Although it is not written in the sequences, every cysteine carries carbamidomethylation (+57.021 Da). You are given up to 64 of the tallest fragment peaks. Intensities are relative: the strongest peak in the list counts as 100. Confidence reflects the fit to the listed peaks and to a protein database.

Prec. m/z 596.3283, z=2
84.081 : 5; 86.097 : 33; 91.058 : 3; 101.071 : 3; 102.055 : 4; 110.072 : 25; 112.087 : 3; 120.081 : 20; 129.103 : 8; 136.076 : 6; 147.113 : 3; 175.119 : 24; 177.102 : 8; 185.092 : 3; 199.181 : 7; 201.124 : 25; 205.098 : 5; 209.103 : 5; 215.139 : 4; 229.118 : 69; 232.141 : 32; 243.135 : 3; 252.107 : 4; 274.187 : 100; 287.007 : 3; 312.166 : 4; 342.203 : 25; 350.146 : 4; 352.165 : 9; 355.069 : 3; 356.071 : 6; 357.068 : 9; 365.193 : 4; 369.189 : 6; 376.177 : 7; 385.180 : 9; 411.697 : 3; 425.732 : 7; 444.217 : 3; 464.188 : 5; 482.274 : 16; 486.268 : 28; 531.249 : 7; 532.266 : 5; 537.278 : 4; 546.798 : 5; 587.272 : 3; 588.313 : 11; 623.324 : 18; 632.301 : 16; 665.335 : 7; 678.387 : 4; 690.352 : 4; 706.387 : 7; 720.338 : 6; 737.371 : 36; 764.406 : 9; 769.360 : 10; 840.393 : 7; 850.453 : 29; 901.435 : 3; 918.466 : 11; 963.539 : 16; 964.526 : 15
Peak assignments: 86.097 -> Imm-L/I, 102.055 -> Imm-E, 110.072 -> Imm-H, 112.087 -> Imm-R-NH3, 175.119 -> y(1), 201.124 -> a(2), 215.139 -> int(EI-CO), 229.118 -> b(2), 243.135 -> int(EI), 252.107 -> int(NH), 274.187 -> y(2), 312.166 -> y(5) 2+, 342.203 -> b(3), 350.146 -> int(HPD), 365.193 -> int(INH), 369.189 -> y(6) 2+, 425.732 -> y(7) 2+, 464.188 -> int(NHPD), 482.274 -> y(8) 2+, 486.268 -> y(4), 546.798 -> y(9) 2+, 623.324 -> y(5), 706.387 -> b(6), 720.338 -> y(6)-NH3, 737.371 -> y(6), 850.453 -> y(7), 901.435 -> b(8)-NH3, 918.466 -> b(8), 963.539 -> y(8)
Hits:
- VEIINHPDVR	99%
Mods: none
Theoretical neutral mass: 1190.6408 Da
Mass error: +1.1 ppm
Explained intensity: 66%
Bond coverage: 8 of 9
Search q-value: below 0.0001
Protein: Broad-specificity linear acyl-CoA dehydrogenase FadE5 (FRAAL0066, Q0RUJ1)
Protein positions: 392-401
Order taken from the database: P7-D8
Further peaks fit a co-eluting peptide: QTSIVQAQYR [z=2] - 537.278 -> y(4), 665.335 -> y(5), 764.406 -> y(6), 964.526 -> y(8)

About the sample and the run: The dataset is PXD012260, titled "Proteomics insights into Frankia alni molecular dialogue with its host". Organism(s): Frankia alni ACN14a. Recorded for this sample: strain: ACN14a. Peptides were generated by digestion with trypsin. Instrument used: Q Exactive.